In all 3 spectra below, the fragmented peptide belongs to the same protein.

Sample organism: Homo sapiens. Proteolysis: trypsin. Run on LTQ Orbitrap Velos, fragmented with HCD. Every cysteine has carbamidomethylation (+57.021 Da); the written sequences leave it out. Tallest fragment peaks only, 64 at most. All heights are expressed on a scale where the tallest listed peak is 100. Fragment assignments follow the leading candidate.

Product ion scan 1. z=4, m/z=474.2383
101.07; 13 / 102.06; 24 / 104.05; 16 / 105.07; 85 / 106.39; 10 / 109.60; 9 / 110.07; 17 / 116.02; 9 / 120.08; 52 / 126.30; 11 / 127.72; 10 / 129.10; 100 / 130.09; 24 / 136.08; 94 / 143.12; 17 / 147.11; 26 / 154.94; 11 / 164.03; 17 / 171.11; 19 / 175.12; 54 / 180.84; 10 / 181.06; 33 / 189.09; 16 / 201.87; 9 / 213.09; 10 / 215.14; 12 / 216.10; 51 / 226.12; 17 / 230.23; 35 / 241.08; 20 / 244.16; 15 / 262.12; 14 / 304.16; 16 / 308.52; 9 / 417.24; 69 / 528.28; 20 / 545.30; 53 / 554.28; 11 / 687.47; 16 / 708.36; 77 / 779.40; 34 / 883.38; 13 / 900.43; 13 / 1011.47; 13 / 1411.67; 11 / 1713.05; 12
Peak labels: y1 +R (175.12), y2 +E (304.16), y3 +L (417.24), y4 +Q (545.30), y5 +Y (708.36), y6 +A (779.40), b2 +SQ (216.10), y4-NH3 (528.28), imm. Q (101.07), imm. E (102.06), imm. Y (136.08)
Possible sequences:
#1 SQEELREDKAYQLER (confidence 99%)

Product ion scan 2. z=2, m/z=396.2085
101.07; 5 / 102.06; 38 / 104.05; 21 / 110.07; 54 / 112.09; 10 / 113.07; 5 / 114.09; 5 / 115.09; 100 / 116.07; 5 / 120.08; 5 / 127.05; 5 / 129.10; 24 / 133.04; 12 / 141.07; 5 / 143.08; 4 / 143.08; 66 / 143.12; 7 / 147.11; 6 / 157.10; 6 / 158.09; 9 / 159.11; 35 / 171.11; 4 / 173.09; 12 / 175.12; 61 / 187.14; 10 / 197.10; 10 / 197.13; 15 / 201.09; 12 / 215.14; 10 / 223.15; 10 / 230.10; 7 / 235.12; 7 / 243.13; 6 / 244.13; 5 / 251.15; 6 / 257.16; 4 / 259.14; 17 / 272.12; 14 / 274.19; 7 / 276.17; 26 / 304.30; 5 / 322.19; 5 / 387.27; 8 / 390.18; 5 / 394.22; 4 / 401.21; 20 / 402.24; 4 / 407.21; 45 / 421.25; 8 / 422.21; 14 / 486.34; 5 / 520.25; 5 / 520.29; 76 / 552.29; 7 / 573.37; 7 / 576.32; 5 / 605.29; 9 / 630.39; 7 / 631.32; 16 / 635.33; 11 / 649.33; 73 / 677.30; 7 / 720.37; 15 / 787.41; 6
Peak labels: y1 +R (175.12), y2 +T (276.17), y3 +M (407.21), y4 +L (520.29), y5 +E (649.33), y6 +A (720.37), b2 +AA (143.08), b3 +E (272.12), y1-NH3 (158.09), y2-NH3 (259.14), y3-NH3 (390.18), y5-H2O (631.32), a2 (115.09), a3 (244.13), int(AE-CO) (173.09), int(AE) (201.09), int(EL-CO) (215.14), int(EL) (243.13), imm. E (102.06), imm. M (104.05), imm. R-NH3 (112.09)
Possible sequences:
#1 AAELMTR (confidence 99%)
Likely co-fragmented peptide: CGSVLVR, charge 2, m/z 395.72; its peaks: y2 (274.19), y3 (387.27), y4 (486.34), y5 (573.37), y6 (630.39)

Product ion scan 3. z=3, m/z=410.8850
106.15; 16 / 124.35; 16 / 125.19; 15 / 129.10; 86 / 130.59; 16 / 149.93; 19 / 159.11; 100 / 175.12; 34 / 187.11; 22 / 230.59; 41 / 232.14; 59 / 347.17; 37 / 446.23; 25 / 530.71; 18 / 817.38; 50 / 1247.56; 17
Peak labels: y1 +R (175.12), y2 +G (232.14), y3 +D (347.17), y4 +V (446.23), y9 (817.38), b2 +SV (187.11), a2 (159.11)
Possible sequences:
#1 SVVKGGAADVDGR (confidence 99%)

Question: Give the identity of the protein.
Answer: Afadin (AFDN, P55196).